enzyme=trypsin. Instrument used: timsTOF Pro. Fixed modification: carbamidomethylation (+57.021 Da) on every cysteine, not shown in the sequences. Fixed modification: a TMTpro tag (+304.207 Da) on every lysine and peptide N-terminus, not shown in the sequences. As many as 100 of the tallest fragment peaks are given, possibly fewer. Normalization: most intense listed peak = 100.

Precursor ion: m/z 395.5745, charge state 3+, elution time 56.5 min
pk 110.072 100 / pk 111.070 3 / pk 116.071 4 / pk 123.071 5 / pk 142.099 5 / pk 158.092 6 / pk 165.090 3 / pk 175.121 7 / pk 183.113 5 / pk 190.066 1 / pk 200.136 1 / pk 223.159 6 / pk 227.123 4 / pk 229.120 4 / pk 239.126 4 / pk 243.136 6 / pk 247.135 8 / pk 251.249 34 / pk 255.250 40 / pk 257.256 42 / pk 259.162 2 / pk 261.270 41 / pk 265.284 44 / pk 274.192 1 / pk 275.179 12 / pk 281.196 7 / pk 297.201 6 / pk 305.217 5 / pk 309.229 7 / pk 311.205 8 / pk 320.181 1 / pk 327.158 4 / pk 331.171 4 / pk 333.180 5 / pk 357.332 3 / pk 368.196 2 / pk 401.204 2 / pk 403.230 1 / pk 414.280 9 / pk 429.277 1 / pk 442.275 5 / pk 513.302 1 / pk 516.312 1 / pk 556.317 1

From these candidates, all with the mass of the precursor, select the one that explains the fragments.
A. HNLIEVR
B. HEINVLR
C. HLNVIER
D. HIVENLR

HNLIEVR, listed as A.

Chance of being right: 0.99
Assignments:
- 110.072: H immonium
- 414.280: a1
- 175.121: y1
- 158.092: y1-NH3
- 305.217: tag ion
- 442.275: b1
- 556.317: b2
- 274.192: y2
- 403.230: y3
- 516.312: y4